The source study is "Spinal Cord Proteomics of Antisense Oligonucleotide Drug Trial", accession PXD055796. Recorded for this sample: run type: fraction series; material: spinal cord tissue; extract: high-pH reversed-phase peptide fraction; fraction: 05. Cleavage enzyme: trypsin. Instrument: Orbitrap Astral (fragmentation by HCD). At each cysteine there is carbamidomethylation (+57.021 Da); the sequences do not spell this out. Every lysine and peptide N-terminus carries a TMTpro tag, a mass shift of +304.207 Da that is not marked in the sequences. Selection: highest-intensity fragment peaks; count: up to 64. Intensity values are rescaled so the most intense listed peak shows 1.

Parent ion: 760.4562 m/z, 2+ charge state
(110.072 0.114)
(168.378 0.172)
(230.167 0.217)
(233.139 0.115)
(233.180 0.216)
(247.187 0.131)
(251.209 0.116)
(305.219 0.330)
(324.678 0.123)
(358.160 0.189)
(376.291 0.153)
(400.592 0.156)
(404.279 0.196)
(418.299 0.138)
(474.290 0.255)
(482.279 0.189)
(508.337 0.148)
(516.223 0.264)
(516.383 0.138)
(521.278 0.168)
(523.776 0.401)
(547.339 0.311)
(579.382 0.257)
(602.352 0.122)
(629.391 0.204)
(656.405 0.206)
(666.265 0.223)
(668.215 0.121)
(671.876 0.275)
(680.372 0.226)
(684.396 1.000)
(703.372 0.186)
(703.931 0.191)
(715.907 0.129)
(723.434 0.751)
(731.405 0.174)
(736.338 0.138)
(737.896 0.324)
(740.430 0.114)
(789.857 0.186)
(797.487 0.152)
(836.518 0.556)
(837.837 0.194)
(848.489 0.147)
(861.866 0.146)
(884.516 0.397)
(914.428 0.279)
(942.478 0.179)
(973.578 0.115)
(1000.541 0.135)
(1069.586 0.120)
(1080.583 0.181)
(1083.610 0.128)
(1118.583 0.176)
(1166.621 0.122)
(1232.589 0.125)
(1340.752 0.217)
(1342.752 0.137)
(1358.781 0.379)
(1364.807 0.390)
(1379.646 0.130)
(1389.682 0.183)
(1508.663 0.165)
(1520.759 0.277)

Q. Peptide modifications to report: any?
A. None to report.

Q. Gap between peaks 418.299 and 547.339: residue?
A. Spacing 129.040 -> glutamate (E), residue mass 129.043.

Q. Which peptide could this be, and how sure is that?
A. LEHLTGNK
Certainty: high, 98%

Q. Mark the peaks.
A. {"b3+": 684.40, "y4+": 723.43, "y5+": 836.52, "b2+": 547.34, "a3+": 656.41, "b4+": 797.49, "b1+": 418.30, "y6+": 973.58, "imm H": 110.07}

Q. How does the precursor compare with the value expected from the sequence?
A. A theoretical m/z of 760.4580 puts the error at -2.4 ppm.

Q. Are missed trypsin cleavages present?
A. It has none.